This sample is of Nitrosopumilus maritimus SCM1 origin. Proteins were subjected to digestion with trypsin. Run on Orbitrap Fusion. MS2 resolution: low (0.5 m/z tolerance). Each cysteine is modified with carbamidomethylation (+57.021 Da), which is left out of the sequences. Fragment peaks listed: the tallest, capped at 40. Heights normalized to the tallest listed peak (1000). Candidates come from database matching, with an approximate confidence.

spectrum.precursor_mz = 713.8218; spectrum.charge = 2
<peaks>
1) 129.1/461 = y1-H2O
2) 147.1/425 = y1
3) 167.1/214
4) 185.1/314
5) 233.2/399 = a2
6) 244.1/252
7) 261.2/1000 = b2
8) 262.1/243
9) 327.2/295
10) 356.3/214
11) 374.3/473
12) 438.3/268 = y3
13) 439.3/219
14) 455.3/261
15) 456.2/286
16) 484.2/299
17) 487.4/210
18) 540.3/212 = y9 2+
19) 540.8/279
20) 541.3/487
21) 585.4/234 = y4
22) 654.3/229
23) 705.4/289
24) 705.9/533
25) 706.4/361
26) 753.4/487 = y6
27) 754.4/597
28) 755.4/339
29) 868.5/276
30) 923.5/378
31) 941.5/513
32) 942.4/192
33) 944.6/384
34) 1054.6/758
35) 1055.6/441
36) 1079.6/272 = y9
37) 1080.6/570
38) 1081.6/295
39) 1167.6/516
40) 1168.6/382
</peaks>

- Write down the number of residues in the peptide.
  It has 12 residues.

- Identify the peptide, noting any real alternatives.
  1. EMSPDNPAFYQK 99%

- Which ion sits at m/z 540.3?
  Peak at m/z 540.3, assigned y9 2+: the last 9 residues (PDNPAFYQK), charge 2+.

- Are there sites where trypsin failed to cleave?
  There are none.